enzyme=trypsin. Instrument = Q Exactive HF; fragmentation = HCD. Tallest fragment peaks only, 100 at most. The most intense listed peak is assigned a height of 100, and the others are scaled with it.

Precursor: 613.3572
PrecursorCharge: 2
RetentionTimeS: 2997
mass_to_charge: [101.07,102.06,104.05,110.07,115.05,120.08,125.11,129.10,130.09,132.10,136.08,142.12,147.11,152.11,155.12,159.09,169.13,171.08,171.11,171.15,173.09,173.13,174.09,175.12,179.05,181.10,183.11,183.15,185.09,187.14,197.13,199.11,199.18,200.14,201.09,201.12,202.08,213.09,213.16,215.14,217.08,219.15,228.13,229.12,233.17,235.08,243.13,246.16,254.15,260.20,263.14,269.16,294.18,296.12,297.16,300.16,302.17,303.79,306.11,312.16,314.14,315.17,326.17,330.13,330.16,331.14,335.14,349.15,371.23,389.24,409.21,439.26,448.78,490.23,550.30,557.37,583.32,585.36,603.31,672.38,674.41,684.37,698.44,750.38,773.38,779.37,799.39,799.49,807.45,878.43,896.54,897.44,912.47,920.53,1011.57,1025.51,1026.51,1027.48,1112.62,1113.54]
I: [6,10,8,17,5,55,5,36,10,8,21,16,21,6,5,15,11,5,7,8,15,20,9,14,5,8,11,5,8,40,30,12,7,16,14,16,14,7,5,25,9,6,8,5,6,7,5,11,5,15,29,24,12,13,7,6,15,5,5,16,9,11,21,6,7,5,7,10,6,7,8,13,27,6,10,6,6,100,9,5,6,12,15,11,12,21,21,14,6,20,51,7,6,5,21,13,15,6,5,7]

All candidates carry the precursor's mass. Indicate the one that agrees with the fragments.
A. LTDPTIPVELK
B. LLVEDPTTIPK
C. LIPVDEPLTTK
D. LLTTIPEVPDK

A, LTDPTIPVELK.

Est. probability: 99%
Annotated peaks:
- 102.06: imm E
- 129.10: y1-18
- 130.09: y1-17
- 147.11: y1
- 187.14: a2
- 197.13: b2-18
- 215.14: b2
- 260.20: y2
- 296.12: internal-TDP-18
- 302.17: a3
- 312.16: b3-18
- 314.14: internal-TDP
- 326.17: internal-PVE
- 330.16: b3
- 371.23: y3-18
- 389.24: y3
- 409.21: b4-18
- 439.26: internal-IPVE
- 448.78: y8^2
- 585.36: y5
- 698.44: y6
- 799.49: y7
- 896.54: y8
- 1011.57: y9
- 1112.62: y10